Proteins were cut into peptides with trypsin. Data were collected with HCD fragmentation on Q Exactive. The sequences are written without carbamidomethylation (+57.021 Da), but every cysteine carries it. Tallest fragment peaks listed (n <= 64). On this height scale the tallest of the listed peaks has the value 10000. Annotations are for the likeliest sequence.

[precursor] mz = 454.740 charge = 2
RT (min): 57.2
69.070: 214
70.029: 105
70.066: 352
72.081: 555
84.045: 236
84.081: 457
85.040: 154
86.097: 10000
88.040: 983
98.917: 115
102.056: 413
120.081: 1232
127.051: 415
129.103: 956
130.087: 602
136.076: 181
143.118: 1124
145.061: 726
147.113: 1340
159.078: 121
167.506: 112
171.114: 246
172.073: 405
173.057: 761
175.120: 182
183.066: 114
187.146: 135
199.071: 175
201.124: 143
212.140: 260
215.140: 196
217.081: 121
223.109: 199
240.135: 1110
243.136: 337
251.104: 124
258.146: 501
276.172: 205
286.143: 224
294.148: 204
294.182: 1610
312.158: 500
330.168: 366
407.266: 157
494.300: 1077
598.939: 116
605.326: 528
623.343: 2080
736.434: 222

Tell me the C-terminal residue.
Lysine (K)

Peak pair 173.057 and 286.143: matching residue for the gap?
The residue matching the gap of 113.086 is leucine or isoleucine (L/I), residue mass 113.084.

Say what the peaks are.
147.113 (y1), 294.182 (y2), 407.266 (y3), 494.300 (y4), 623.343 (y5), 736.434 (y6), 173.057 (b2), 286.143 (b3), 129.103 (y1-H2O), 130.087 (y1-NH3), 276.172 (y2-H2O), 605.326 (y5-H2O), 88.040 (a1), 145.061 (a2), 258.146 (a3), 143.118 (GI-CO internal), 171.114 (GI internal), 199.071 (ES-H2O internal), 201.124 (SL internal), 215.140 (IE-CO internal), 217.081 (ES internal), 243.136 (IE internal), 312.158 (IES-H2O internal), 330.168 (IES internal), 84.045 (imm E-H2O), 84.081 (imm K-NH3), 86.097 (imm L/I), 102.056 (imm E), 120.081 (imm F)

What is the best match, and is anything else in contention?
DGIESLFK
Probability correct: 99%
Other possibilities: -

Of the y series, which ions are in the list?
y1, y2, y3, y4, y5 and y6.

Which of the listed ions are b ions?
b2 and b3.

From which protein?
Berberine bridge enzyme-like 21 (At4g20840, Q9SVG3, Arabidopsis thaliana), residues 392 to 399 (shared; other genes: 3).

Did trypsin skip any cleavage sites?
No missed sites.